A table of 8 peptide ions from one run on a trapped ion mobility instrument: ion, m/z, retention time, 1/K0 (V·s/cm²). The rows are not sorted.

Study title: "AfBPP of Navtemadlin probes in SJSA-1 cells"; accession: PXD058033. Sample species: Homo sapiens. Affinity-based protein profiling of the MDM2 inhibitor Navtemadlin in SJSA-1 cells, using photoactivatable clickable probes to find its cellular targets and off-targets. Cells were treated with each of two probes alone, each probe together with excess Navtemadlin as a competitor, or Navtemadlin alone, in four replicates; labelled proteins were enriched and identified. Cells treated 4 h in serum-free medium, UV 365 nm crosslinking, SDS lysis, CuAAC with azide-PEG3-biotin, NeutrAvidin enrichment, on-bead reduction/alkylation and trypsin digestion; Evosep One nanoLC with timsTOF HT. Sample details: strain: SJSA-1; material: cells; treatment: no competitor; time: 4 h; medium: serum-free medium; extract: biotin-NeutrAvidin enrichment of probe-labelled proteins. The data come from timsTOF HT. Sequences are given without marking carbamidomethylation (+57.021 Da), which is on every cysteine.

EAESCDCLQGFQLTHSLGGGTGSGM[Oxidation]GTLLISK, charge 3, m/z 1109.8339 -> 1/K0 1.133, RT 16.1 min
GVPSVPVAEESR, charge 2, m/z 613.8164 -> 1/K0 0.916, RT 8.2 min
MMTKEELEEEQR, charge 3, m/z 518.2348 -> 1/K0 0.870, RT 5.6 min
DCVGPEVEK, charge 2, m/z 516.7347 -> 1/K0 0.888, RT 4.6 min
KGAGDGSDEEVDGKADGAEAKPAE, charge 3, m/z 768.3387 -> 1/K0 0.951, RT 3.7 min
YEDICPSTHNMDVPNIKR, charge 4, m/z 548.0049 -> 1/K0 0.887, RT 9.3 min
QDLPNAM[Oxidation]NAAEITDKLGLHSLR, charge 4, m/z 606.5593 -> 1/K0 0.918, RT 15.1 min
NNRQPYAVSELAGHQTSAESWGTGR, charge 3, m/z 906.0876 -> 1/K0 1.011, RT 9.9 min